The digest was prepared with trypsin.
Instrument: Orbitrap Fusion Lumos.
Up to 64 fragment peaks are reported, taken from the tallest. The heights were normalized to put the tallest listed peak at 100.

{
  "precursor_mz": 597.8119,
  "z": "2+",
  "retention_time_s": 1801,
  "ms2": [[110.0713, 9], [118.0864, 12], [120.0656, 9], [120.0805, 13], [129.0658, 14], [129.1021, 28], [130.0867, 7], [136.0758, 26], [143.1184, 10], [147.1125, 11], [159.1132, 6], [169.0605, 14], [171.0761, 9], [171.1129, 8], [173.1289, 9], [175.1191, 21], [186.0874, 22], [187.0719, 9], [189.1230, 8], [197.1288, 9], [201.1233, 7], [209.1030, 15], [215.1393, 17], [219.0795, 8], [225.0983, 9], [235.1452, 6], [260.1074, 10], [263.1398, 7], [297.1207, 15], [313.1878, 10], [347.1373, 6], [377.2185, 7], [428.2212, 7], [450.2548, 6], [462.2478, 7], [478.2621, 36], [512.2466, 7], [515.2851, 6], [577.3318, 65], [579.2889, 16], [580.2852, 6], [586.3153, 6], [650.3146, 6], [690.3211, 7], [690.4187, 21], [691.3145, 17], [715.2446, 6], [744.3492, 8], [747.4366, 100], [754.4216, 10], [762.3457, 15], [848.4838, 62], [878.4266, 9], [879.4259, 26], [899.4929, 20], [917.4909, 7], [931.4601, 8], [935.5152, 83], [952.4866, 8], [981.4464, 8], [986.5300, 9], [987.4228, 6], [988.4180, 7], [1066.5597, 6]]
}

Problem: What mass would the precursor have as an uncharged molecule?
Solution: It is 1193.609 Da, since (m/z − 1.00728) × 2 gives that value.

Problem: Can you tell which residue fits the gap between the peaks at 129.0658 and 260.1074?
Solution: The match is methionine (M): gap 131.0416, residue mass 131.0405.

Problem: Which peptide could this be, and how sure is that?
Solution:
* AGMSTGIVTTTR - 99%

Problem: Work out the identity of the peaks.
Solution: 175.1191 = y1; 377.2185 = y3; 478.2621 = y4; 577.3318 = y5; 690.4187 = y6; 747.4366 = y7; 848.4838 = y8; 935.5152 = y9; 1066.5597 = y10; 129.0658 = b2; 260.1074 = b3; 347.1373 = b4; 143.1184 = GI-CO internal; 171.1129 = GI internal; 173.1289 = VT-CO internal; 201.1233 = VT internal; 219.0795 = MS internal

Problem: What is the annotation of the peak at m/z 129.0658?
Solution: The peak at m/z 129.0658 is the ion b2, which here means the first 2 residues (AG), charge 1+.

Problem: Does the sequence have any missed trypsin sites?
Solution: None were missed.

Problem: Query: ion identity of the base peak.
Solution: At m/z 747.4366: y7, corresponding to the last 7 residues (GIVTTTR), charge 1+.

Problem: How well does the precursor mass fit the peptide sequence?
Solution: Error in ppm: +1.5 (calculated m/z 597.8110).